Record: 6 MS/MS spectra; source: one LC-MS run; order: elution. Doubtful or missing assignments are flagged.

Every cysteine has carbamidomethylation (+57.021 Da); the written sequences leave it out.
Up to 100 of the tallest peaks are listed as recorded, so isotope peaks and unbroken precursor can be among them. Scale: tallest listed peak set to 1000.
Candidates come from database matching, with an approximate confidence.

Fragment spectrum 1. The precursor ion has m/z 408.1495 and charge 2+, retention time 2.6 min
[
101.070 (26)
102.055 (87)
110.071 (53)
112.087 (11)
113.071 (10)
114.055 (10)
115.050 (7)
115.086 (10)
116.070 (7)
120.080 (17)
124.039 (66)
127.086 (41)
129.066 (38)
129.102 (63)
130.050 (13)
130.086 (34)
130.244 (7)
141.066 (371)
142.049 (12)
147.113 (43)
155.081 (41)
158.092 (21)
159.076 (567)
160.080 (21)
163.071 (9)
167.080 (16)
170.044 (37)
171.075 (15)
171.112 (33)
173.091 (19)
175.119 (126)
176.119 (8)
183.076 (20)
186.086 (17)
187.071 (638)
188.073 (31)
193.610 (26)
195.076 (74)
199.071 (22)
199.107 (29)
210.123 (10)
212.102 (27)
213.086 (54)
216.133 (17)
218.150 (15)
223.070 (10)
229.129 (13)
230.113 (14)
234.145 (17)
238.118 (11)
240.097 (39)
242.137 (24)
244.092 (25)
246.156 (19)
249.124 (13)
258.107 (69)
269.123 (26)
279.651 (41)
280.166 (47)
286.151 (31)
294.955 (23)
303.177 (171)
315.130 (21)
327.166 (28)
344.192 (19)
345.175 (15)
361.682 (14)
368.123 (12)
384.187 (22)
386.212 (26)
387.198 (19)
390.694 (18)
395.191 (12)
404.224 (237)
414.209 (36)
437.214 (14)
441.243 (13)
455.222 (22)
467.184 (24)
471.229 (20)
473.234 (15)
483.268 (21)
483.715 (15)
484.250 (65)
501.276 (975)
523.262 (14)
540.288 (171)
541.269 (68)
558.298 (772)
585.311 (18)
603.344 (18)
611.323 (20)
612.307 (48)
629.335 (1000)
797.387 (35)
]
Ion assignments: nothing assigned
Shortlist: unassigned
Part of the spectrum fits: GEAGPTGAR, charge 2, m/z 408.20; its peaks: y1 175.119, b2 187.071, y2 246.156, b3 258.107, y3 303.177, b4 315.130, y4 404.224, y5 501.276, y6 558.298, y7 629.335

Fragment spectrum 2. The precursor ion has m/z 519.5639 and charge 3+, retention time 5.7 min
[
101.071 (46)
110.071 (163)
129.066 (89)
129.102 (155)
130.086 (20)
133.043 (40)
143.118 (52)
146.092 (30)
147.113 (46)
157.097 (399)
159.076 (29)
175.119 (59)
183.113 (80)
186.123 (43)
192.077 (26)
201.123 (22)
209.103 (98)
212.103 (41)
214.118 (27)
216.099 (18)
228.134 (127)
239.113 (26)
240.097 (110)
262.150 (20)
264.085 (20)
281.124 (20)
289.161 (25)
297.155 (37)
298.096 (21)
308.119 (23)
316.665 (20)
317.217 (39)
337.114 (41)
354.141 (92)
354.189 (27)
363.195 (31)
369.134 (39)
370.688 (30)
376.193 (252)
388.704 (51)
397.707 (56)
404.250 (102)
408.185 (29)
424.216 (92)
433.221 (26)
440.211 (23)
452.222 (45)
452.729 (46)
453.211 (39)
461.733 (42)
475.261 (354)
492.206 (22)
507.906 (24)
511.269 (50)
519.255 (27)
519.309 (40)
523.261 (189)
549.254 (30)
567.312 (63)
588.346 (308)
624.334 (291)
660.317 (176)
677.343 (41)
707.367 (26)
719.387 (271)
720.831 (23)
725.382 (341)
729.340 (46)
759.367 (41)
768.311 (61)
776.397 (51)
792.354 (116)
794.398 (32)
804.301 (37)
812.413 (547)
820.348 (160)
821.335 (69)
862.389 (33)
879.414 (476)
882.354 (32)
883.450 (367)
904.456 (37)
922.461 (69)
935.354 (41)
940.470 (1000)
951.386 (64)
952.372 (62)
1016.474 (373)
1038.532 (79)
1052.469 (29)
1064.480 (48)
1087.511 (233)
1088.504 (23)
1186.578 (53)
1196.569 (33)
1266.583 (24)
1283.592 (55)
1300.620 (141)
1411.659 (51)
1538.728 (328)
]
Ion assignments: nothing assigned
Shortlist: none found

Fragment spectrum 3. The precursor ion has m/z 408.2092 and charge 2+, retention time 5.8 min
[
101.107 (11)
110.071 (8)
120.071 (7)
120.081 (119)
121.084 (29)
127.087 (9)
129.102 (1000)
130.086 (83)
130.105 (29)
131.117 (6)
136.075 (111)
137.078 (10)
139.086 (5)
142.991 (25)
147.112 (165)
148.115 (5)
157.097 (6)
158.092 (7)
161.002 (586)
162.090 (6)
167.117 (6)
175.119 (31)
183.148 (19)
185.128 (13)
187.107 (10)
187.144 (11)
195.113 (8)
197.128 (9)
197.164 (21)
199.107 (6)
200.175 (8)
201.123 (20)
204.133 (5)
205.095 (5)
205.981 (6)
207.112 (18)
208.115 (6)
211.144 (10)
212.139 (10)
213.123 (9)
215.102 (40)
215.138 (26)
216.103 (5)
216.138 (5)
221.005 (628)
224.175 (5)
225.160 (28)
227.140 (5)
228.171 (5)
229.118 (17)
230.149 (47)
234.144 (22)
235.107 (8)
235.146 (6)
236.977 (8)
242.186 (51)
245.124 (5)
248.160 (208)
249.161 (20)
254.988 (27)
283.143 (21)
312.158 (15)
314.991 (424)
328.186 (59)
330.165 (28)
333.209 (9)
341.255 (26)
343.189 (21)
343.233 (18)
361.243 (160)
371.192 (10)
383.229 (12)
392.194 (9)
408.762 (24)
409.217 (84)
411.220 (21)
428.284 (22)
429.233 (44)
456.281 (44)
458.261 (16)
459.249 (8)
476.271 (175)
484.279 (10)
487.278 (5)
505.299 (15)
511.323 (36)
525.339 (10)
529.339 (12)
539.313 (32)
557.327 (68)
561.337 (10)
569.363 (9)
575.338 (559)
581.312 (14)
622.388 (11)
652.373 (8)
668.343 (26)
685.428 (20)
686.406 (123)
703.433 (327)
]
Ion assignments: nothing assigned
Shortlist: unknown

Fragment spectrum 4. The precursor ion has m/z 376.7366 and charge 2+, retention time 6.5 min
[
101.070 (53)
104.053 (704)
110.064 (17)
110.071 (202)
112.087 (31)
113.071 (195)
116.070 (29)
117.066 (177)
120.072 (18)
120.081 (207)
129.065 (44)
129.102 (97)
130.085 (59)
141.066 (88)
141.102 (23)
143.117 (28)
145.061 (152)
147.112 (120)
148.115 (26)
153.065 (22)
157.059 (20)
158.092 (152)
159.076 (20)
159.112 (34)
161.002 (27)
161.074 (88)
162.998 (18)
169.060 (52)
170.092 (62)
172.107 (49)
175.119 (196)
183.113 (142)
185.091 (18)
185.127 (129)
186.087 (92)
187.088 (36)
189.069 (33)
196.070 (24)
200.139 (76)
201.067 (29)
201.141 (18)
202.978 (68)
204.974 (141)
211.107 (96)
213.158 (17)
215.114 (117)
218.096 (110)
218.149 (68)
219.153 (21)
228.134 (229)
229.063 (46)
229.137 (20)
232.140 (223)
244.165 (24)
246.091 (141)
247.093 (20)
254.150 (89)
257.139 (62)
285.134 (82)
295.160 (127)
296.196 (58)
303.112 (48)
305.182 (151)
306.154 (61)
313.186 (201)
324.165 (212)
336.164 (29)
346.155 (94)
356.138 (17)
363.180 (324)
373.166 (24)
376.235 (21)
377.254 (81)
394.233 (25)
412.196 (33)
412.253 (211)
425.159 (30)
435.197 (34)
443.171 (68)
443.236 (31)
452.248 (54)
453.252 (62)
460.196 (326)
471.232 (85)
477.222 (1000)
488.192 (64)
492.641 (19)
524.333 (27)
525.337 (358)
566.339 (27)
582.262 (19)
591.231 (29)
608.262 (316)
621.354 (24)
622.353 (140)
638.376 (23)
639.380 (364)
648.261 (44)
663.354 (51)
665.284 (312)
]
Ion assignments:
147.112,y1
218.149,y2
525.337,y5
639.380,y6
228.134,b2
129.102,y1-H2O
130.085,y1-NH3
622.353,y6-NH3
211.107,b2-NH3
200.139,a2
148.115,y1 isotope
201.141,a2 isotope
219.153,y2 isotope
229.137,b2 isotope
Shortlist: {"INPPLAK": "15%", "KSPVPPK": "10%"}
Another sequence also explains some of the peaks.

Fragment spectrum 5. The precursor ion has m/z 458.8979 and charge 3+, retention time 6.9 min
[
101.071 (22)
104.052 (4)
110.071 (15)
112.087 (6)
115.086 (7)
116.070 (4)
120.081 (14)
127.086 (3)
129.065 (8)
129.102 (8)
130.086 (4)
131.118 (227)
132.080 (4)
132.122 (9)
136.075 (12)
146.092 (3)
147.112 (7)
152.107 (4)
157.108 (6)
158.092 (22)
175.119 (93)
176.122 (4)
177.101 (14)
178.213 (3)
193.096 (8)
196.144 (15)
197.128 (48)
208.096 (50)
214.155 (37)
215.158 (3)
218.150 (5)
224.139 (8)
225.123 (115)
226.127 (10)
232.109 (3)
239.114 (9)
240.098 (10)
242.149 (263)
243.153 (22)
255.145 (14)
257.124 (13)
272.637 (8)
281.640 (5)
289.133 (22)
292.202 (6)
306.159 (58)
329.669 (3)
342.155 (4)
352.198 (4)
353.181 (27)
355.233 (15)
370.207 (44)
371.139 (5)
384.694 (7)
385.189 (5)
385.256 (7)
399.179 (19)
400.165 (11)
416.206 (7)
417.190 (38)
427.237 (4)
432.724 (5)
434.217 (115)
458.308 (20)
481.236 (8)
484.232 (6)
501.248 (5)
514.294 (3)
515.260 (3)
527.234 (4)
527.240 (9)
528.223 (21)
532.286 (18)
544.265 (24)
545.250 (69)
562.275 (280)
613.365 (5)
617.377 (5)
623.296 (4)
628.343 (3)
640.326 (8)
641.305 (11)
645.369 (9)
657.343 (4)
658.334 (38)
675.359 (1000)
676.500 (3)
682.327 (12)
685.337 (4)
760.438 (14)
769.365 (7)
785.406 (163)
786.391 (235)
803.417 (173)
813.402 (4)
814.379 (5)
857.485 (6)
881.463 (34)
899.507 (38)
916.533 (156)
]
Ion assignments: nothing assigned
Shortlist: unidentified
Part of the spectrum fits: LQLQQMR, charge 2, m/z 458.75; its peaks: y1 175.119, b2 242.149, y2 306.159, b3 355.233, y3 434.217, y4 562.275, y5 675.359, y6 803.417

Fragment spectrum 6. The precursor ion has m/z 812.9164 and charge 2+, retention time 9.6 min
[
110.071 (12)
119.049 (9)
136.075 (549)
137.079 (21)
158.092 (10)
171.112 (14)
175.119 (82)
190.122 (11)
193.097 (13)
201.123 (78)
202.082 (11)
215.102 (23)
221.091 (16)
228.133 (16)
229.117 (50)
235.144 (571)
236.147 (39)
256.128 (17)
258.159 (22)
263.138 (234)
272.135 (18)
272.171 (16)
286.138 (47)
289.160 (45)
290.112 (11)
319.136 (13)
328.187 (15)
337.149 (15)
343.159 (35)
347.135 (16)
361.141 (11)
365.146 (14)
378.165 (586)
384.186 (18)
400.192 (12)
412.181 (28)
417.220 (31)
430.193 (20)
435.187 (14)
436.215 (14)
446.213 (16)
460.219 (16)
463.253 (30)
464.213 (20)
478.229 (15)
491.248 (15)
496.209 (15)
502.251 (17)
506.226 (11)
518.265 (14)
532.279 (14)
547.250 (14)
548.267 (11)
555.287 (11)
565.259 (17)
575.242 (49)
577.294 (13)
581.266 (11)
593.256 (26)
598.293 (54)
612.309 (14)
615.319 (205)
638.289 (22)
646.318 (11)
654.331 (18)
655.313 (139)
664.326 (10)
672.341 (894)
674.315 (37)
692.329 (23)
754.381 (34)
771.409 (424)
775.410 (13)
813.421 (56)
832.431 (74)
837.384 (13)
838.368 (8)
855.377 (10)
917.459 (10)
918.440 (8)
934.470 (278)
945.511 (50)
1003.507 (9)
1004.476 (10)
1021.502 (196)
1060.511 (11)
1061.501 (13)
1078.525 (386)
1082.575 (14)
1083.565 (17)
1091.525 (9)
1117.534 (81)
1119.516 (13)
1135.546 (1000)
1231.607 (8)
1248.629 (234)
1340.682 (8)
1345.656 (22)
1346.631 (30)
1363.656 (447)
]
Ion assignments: nothing assigned
Shortlist: no peptide assigned

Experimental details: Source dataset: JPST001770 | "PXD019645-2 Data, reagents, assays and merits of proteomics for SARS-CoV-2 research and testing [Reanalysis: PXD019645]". The protease used was trypsin. Analysis was carried out on Orbitrap Fusion Lumos.